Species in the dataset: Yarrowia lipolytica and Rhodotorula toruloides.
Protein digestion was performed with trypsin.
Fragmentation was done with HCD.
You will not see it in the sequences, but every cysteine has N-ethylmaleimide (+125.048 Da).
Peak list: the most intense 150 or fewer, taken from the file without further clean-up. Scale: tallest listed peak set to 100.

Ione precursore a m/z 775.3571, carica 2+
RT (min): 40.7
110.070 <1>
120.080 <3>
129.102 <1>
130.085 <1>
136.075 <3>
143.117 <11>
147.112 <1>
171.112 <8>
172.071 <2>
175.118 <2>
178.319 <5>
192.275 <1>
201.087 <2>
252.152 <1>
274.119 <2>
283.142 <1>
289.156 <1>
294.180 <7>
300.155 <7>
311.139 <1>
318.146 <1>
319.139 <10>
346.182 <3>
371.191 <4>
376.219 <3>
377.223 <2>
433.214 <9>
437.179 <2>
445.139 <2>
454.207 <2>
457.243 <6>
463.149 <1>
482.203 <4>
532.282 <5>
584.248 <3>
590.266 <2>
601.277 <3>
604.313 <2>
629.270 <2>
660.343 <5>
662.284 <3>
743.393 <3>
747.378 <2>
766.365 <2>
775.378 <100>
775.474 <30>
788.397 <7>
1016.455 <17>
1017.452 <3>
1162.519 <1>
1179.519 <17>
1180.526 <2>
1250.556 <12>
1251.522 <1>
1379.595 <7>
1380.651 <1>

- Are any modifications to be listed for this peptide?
  Modifications to report: none.

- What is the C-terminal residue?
  Arginine, i.e. R.

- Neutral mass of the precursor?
  That works out to 1548.700 Da: (m/z − 1.00728) × 2.

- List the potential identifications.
  AVEAYCQQVSGNR
Est. probability: 99%

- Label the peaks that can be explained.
  1179.519  y9
1016.455  y8
1250.556  y10
143.117  a2
433.214  y4
171.112  b2
1379.595  y11
300.155  b3
788.397  y7
532.282  y5
660.343  y6
371.191  b4
1017.452  y8 M+1
136.075  imm Y
346.182  y3
584.248  int(CQQV)
175.118  y1
172.071  int(GN)
1180.526  y9 M+1
201.087  int(EA)
590.266  y9²⁺

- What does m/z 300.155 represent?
  The peak at m/z 300.155 is assigned to b3, which represents the first 3 residues (AVE), charge 1+.

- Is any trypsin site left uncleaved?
  Missed sites: 0.

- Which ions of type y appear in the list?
  y1, y3, y4, y5, y6, y7, y8, y9, y10 and y11.

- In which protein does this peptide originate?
  Tryptophan synthase (RHTO0S_01e17590g, A0A061ANE6, Rhodotorula toruloides), residues 257 to 269; number of other genes with the same peptide: 2.